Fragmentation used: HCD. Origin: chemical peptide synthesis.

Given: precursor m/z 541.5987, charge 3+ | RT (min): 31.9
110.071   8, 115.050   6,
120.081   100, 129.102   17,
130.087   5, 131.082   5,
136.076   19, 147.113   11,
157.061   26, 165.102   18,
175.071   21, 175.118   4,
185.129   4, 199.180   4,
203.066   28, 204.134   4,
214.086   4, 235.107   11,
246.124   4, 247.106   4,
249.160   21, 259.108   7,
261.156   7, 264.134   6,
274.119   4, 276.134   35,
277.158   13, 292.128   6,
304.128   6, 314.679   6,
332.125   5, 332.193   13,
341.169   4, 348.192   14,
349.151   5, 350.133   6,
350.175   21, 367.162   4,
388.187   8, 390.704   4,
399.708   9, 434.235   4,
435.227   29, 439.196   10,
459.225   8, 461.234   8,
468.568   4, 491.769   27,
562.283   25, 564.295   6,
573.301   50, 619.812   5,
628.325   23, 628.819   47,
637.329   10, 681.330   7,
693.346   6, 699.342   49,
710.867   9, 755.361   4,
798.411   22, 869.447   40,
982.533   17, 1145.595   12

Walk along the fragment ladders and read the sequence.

The precursor sits at m/z 541.5987 with charge 3+, so the neutral mass is 1621.774 Da.

y series from the C-terminal end, starting value H2O + H+ (19.018):
y1 147.113: +128.095 = K
y2 204.134: +57.021 = G
y3 261.156: +57.022 = G
y4 332.193: +71.037 = A
y5 461.234: +129.041 = E
y6 562.283: +101.049 = T
y7 699.342: +137.059 = H
y8 798.411: +99.069 = V
y9 869.447: +71.036 = A
y10 982.533: +113.086 = L/I
y11 1145.595: +163.062 = Y
From the final y ion to the full peptide (MH+): 477.19 = an unassigned stretch

b series (read from the N-terminus; start 1.007, a proton):
b2 203.066: +202.059 = possibly A + M, or D + S
b3 350.133: +147.067 = F

Joining the ladders at b 350.133 and y 1145.595: 128.06 = Q

Together the steps give <202.059>FQYLAVHTEAGGK, with each open stretch written as its mass. L is written for L/I.

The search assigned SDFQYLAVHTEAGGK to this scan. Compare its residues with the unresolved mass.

- SD: calculated 202.059, observed 202.059
The whole peptide comes to 1621.774 Da, against 1621.774 measured.

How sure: 99%
What each peak is:
- H immonium, 110.071
- GG internal, 115.050
- F immonium, 120.081
- y1-H2O, 129.102
- y1-NH3, 130.087
- y3 2+, 131.082
- Y immonium, 136.076
- y1, 147.113
- a2, 175.071
- LA internal, 185.129
- b2, 203.066
- y2, 204.134
- y3, 261.156
- QY-CO internal, 264.134
- FQ internal, 276.134
- QY internal, 292.128
- b3-H2O, 332.125
- y4, 332.193
- y7-H2O 2+, 341.169
- YLA internal, 348.192
- b3, 350.133
- y7 2+, 350.175
- y8-H2O 2+, 390.704
- y8 2+, 399.708
- y9 2+, 435.227
- FQY internal, 439.196
- y5, 461.234
- y10 2+, 491.769
- y6, 562.283
- y11-H2O 2+, 564.295
- y11 2+, 573.301
- y12-H2O 2+, 628.325
- y12-NH3 2+, 628.819
- y12 2+, 637.329
- y7-H2O, 681.330
- y7, 699.342
- y13 2+, 710.867
- y8, 798.411
- y9, 869.447
- y10, 982.533
- y11, 1145.595